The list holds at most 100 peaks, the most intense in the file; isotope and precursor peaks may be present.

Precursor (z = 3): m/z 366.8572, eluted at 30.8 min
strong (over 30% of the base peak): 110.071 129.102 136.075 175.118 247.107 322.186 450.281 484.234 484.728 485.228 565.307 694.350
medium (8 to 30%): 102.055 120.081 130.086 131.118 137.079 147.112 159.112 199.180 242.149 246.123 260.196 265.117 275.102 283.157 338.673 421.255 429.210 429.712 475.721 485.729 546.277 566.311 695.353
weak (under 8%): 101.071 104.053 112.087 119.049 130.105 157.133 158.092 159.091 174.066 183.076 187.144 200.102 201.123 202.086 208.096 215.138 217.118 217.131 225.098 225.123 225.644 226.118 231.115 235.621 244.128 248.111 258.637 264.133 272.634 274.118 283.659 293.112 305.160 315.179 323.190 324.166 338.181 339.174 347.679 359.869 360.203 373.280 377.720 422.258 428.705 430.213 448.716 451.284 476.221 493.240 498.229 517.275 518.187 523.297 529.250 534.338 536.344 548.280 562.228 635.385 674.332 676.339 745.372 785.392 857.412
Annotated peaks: 101.07 imm Q, 102.06 imm E, 112.09 imm R-NH3, 120.08 imm F, 136.08 imm Y, 137.08 imm Y isotope, 158.09 y1-NH3, 175.12 y1, 217.13 y3-NH3++, 225.12 b2-NH3, 225.64 y3++, 242.15 b2, 244.13 internal-DK, 265.12 internal-YE-CO, 275.10 internal-YE-H2O, 283.16 y4++, 283.66 y4++ isotope, 293.11 internal-YE, 305.16 y2-NH3, 322.19 y2, 323.19 y2 isotope, 338.67 y5-H2O++, 339.17 y5-H2O++ isotope, 347.68 y5++, 429.21 y6++, 429.71 y6++ isotope, 430.21 y6++ 2nd isotope, 450.28 y3, 451.28 y3 isotope, 484.23 y7-H2O++, 484.73 y7-NH3++, 485.23 y7-NH3++ isotope, 485.73 y7-NH3++ 2nd isotope, 493.24 y7++, 548.28 y4-NH3, 565.31 y4, 566.31 y4 isotope, 676.34 y5-H2O, 694.35 y5, 695.35 y5 isotope, 857.41 y6
Hits:
1. LQYEDKFR: 0.99
Mods: none | Elemental formula: C50H75N13O15 | Theoretical neutral mass: 1097.5506 Da | Bonds covered: 7 of 7 | Taxon: Homo sapiens | Measured neutral mass: 1097.550 Da | Stretches of unproven order: none

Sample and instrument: Organism: Homo sapiens. Recorded for this sample: method: strong cation exchange fractionation; extract: strong cation exchange peptide fraction; fraction: SCX fraction X. The sample was digested using trypsin. The technique used to fragment the peptides was HCD.